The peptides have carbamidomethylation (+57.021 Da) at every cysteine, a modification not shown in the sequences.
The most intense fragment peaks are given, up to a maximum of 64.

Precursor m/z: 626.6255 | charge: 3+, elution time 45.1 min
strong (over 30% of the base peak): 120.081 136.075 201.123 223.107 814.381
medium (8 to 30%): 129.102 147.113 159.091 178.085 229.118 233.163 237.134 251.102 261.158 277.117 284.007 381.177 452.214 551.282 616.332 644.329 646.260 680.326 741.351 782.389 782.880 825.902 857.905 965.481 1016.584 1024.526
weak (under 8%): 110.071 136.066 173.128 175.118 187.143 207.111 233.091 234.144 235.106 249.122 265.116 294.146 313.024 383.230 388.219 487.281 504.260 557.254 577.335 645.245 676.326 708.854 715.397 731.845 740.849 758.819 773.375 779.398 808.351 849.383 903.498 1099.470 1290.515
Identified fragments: 147.113 = y1 +K, 294.146 = y2 +M[Oxidation], 381.177 = y3 +S, 452.214 = y4 +A, 551.282 = y5 +V, 680.326 = y6 +E, 779.398 = y7 +V, 965.481 = y8 +W, 676.326 = y11++ +EEK, 740.849 = y12++ +E, 814.381 = y13++ +F, 857.905 = y14++ +S, 251.102 = b2 +YS, 1099.470 = b8, 129.102 = y1-H2O, 277.117 = y2-NH3, 388.219 = y4-CH4SO, 616.332 = y6-CH4SO, 715.397 = y7-CH4SO, 644.329 = y11-CH4SO++, 708.854 = y12-CH4SO++, 731.845 = y12-H2O++, 782.389 = y13-CH4SO++, 825.902 = y14-CH4SO++, 849.383 = y14-NH3++, 233.091 = b2-H2O, 223.107 = a2, 201.123 = VE-CO internal, 207.111 = SF-CO internal, 229.118 = VE internal, 235.106 = SF internal, 120.081 = imm(F), 136.075 = imm(Y), 159.091 = imm(W)
Ranked matches:
1) YSFEEEKWVEVASM[Oxidation]K - 0.99
PTMs: oxidation on M14; Backbone bonds with an ion: 12 of 14; Protein's organism: Homo sapiens; Residues the ladder does not order: E5-K7

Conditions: The sample under study is from Homo sapiens. The sample was digested using trypsin. Fragmentation | HCD.